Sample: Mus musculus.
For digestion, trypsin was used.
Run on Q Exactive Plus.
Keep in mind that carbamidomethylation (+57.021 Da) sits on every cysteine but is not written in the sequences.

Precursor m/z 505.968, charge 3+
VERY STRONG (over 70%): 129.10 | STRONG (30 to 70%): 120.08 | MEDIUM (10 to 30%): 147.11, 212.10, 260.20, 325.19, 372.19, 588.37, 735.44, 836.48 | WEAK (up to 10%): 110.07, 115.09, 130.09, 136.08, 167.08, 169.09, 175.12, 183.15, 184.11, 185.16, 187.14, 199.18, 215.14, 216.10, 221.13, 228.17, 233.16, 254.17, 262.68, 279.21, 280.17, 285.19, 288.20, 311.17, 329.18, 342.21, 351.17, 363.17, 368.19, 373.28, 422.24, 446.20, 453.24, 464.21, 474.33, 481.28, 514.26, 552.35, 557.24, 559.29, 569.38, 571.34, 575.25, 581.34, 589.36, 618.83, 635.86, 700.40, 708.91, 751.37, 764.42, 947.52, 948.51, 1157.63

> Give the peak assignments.
147.11 y1, 260.20 y2, 373.28 y3, 187.14 y3(2+), 474.33 y4, 588.37 y5, 735.44 y6, 836.48 y7, 708.91 y12(2+), 228.17 b2, 552.35 b5, 129.10 y1-H2O, 130.09 y1-NH3, 571.34 y5-NH3, 947.52 y8-NH3, 635.86 y11-H2O(2+), 700.40 y12-NH3(2+), 422.24 b4-NH3, 764.42 b7-NH3, 311.17 int. NTI-H2O, 325.19 int. PNL, 329.18 int. NTI, 363.17 int. TFN, 453.24 int. PNLQ, 464.21 int. TFNT, 120.08 immonium F

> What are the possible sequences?
1) VKPNLQTFNTILK 0.99

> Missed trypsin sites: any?
No missed sites.

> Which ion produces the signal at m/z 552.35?
What appears at m/z 552.35 is b5, namely the first 5 residues (VKPNL), charge 1+.

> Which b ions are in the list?
b2 and b5.